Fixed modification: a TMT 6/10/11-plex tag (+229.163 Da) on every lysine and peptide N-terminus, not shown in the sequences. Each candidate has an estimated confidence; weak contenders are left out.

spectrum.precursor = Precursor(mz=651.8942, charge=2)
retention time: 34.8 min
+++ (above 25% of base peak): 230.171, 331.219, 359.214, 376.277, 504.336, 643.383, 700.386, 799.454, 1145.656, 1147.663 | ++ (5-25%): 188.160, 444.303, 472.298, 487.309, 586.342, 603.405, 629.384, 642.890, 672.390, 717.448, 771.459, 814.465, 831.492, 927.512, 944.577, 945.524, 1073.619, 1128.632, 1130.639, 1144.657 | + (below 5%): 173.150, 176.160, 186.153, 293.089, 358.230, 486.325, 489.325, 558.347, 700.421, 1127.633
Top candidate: ELNNVQK
Certainty: near certain
Lower-ranked matches: none
Modified residues: only the fixed ones; Chemical formula: C51[13C]8H101N13[15N]2O17; Calculated monoisotopic mass: 1301.7709 Da; Explained intensity: 78%; Bond coverage: 6 of 6; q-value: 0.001; Protein match: Muscle-specific protein 300 kDa (Msp300, M9MRD1); Protein positions: 2974-2980; Measured neutral mass: 1301.774 Da; Residues whose order the peaks leave open: none
Peak annotations: 376.277 y1; 504.336 y2; 603.405 y3; 717.448 y4; 831.492 y5; 944.577 y6; 359.214 b1; 472.298 b2; 586.342 b3; 700.386 b4; 799.454 b5; 927.512 b6; 486.325 y2-H2O; 487.309 y2-NH3; 700.421 y4-NH3; 814.465 y5-NH3; 331.219 a1; 444.303 a2; 558.347 a3; 672.390 a4; 771.459 a5; 642.890 p-H2O++; 643.383 p-NH3++; 230.171 intact tag

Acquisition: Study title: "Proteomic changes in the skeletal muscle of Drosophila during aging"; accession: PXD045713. This sample is of Drosophila melanogaster origin. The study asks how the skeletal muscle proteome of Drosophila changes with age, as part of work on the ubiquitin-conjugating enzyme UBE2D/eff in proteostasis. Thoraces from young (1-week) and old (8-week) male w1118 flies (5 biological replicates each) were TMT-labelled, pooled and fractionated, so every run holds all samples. Conditions of this sample: run type: fraction series; strain: w1118; material: thorax (skeletal muscle), male; mixed conditions: age 1 week and 8 weeks; fraction: 15. Proteolytic enzyme: trypsin. Spectra from Orbitrap Fusion, fragmentation method HCD.